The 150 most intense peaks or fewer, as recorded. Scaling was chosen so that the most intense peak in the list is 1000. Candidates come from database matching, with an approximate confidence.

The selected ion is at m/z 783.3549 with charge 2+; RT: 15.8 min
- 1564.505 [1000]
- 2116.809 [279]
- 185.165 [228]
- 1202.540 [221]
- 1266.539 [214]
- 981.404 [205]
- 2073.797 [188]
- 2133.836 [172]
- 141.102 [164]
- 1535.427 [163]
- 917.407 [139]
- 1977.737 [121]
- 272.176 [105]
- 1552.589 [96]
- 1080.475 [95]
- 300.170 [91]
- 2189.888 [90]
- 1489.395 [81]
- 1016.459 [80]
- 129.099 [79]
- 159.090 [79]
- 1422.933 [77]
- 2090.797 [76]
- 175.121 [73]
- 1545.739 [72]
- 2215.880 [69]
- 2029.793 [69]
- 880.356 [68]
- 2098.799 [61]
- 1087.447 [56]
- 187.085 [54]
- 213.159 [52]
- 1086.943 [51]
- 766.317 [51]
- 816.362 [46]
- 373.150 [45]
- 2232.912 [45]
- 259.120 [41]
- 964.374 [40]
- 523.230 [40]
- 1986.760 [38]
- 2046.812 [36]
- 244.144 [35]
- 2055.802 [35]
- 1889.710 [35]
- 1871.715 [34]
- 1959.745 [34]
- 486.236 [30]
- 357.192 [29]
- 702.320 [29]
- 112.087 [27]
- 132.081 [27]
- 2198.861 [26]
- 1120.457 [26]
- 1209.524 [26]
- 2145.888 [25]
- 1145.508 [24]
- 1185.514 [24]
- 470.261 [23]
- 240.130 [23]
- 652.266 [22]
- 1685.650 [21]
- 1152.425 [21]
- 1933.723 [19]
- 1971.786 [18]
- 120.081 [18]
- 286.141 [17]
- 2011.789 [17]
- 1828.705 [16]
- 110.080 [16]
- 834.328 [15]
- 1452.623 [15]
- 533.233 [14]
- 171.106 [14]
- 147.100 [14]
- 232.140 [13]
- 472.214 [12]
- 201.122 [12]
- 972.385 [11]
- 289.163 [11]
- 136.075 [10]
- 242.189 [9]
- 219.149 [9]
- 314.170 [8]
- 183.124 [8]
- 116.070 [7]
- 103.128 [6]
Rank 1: LWGEVTNNESM(+15.99)NR
Probability correct: 0.99
Modified residues: oxidation on M11
Error: +0.8 ppm
Explained intensity: 29%
Measured neutral mass: 1564.695 Da
Fragment assignments: 112.09 = imm R-NH3; 159.09 = imm W; 175.12 = y1; 272.18 = a2; 286.14 = internal-GEV; 289.16 = y2; 300.17 = b2; 357.19 = b3; 373.15 = internal-WGE; 486.24 = b4; 523.23 = y4; 652.27 = y5; 702.32 = y6-CH4SO; 766.32 = y6; 816.36 = y7-CH4SO; 880.36 = y7; 917.41 = y8-CH4SO; 964.37 = y8-NH3; 981.40 = y8; 1080.48 = y9; 1202.54 = y11-CH4SO; 1209.52 = y10; 1266.54 = y11; 1452.62 = y12

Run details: The peptides result from digestion with trypsin.